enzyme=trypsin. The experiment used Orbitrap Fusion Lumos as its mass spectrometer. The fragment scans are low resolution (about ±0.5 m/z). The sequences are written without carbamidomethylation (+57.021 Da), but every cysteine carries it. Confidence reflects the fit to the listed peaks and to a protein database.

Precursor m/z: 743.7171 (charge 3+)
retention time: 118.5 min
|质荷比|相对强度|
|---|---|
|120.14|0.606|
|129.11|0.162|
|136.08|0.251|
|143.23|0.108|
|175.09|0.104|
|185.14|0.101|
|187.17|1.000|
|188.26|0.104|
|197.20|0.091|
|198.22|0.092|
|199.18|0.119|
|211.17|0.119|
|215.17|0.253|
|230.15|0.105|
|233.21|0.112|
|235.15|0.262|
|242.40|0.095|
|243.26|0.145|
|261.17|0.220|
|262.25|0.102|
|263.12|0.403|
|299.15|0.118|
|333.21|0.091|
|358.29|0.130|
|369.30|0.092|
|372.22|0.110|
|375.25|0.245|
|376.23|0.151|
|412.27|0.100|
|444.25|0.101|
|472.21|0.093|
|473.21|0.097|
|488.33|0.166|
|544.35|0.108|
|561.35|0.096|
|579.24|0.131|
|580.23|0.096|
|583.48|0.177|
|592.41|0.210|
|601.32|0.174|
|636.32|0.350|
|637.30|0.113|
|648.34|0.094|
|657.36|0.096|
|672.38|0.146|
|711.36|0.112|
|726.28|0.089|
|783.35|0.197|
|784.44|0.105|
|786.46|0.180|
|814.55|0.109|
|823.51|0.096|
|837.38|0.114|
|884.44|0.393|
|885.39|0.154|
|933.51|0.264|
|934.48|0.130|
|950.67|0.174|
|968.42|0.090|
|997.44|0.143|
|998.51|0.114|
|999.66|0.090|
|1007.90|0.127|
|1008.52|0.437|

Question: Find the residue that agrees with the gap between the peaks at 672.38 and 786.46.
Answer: Between the peaks lies a gap of 114.08, matching asparagine (N), for which the residue mass is 114.04.

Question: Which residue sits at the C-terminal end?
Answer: That is lysine (K).

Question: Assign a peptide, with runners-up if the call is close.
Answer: YPFTAMTGVNTLFNALLNNK - 0.99

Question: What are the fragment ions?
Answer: 120.14: imm. F; 933.51: y(8)+; 136.08: imm. Y; 375.25: y(3)+; 261.17: y(2)+ or b(2)+; 592.41: b(11)++; 786.46: y(7)+; 601.32: y(5)+; 488.33: y(4)+; 129.11: y(1)-H2O+; 672.38: y(6)+; 934.48: y(8)+ M+1; 711.36: b(6)+; 233.21: a(2)+; 968.42: b(9)+

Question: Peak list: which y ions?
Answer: y3, y4, y5, y6, y7 and y8.

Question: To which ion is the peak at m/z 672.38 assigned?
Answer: Peak at m/z 672.38, assigned y(6)+: the last 6 residues (ALLNNK), charge 1+.

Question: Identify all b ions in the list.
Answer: b6, b9 and b11.